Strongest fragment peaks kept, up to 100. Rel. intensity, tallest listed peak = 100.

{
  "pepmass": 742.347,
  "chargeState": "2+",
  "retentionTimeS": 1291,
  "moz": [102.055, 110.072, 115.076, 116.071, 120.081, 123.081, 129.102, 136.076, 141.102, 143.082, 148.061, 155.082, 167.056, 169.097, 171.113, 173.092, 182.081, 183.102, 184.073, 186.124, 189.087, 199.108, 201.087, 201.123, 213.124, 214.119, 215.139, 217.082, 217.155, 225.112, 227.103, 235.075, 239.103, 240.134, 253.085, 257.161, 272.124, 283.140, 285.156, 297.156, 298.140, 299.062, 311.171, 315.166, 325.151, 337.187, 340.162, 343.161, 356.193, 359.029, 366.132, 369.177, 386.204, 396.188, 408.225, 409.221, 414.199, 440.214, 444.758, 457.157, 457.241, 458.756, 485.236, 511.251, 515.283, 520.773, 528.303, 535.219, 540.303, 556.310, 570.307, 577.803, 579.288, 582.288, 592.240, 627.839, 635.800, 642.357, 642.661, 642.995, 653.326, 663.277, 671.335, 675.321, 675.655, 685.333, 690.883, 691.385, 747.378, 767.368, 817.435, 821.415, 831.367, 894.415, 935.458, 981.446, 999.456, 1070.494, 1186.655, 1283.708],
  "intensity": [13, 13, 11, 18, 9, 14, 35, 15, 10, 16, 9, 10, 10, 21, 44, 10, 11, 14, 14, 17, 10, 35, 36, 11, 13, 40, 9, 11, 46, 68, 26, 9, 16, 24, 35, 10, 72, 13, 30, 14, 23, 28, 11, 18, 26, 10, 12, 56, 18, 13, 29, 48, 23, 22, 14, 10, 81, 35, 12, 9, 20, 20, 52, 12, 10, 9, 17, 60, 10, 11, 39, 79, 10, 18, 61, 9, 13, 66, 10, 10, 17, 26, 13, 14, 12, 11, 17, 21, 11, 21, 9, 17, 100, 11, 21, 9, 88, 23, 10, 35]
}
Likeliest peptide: AEAAAAPAPAAGPGQM[Oxidation]S
Est. probability: 99%
Modifications: oxidation on M16
Elemental formula: C61H98N18O23S
Calculated mass: 1482.6773 Da
Explained intensity: 47%
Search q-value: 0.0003
From protein: ATP synthase F(1) complex subunit delta, mitochondrial (Atp5f1d, Q9D3D9)
Location: 23-39
Taxon: Mus musculus
Precursor neutral mass: 1482.679 Da
Explained peaks: {"102.055": "imm. E", "173.092": "a2", "189.087": "y2-CH4SO", "201.087": "b2", "214.119": "int. AAA", "235.075": "y2-H2O", "240.134": "int. AAP", "253.085": "y2", "272.124": "b3", "283.140": "int. PGQ", "285.156": "int. AAAA", "297.156": "int. PAAG", "311.171": "int. AAAP", "315.166": "a4", "325.151": "b4-H2O", "337.187": "int. APAP", "340.162": "int. GPGQ", "343.161": "b4", "386.204": "a5", "396.188": "b5-H2O", "408.225": "int. PAPAA", "414.199": "b5", "457.241": "a6", "485.236": "b6", "535.219": "y5", "582.288": "b7", "592.240": "y6", "653.326": "b8", "663.277": "y7", "767.368": "y9-CH4SO", "821.415": "b10", "831.367": "y9", "935.458": "y11-CH4SO", "981.446": "y11-H2O", "999.456": "y11", "1070.494": "y12"}

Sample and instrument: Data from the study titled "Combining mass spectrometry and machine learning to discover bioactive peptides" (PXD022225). The sample comes from Mus musculus. Heat-stabilized tissue extracted with 0.5% acetic acid or 6 M urea, 10 kDa MWCO filtration, C8 StageTips, no reduction/alkylation; nano-LC C18 160 min gradient on Q Exactive/QE HF, top6 HCD DDA. Experimental condition: material: brain; strain: C57BL/KS; genotype: Lepr db/+; health: lean control; time: age 15 weeks. Protease treatment was omitted before the peptides were measured. How were the ions fragmented? By HCD.